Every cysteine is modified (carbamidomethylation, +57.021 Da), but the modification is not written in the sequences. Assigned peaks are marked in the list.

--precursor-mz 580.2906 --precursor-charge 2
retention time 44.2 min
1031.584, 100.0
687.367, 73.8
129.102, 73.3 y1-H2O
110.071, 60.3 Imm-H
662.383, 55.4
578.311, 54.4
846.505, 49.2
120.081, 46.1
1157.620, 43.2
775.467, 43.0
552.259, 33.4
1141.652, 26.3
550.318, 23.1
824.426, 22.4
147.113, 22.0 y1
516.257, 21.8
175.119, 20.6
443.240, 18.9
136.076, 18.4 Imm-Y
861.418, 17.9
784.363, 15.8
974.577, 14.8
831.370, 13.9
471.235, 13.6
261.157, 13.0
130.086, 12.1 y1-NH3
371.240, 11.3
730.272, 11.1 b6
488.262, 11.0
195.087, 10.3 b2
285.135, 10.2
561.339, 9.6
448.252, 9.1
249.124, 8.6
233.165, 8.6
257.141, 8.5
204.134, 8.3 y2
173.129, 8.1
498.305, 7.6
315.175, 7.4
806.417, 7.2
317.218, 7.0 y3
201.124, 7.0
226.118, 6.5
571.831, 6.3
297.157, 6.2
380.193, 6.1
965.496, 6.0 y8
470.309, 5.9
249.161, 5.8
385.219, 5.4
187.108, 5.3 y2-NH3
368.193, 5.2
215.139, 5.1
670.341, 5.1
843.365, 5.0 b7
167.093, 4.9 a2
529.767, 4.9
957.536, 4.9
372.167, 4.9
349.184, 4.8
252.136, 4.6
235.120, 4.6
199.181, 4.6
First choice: GHEDYQIIGK
Posterior probability: 90%
Other possibilities: -
Modified residues: none | Calculated monoisotopic mass: 1158.5669 Da | Precursor error: -0.2 ppm | Matched intensity: 21% | Cleavages seen: 5 of 9 | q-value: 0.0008 | Order taken from the database: G1-H2, E3-Q6
Likely interfering peptide: KGQAITLVSSR, charge 2, m/z 580.34; its peaks: y1 = 175.119, y3 = 349.184, b4 = 385.219, y4 = 448.252, b5 = 498.305, y6 = 662.383, y7 = 775.467, y8 = 846.505, y10 = 1031.584

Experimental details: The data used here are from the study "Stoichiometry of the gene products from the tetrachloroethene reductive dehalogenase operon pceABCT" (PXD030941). Protease: trypsin. Note that the instrument was Orbitrap Exploris 480.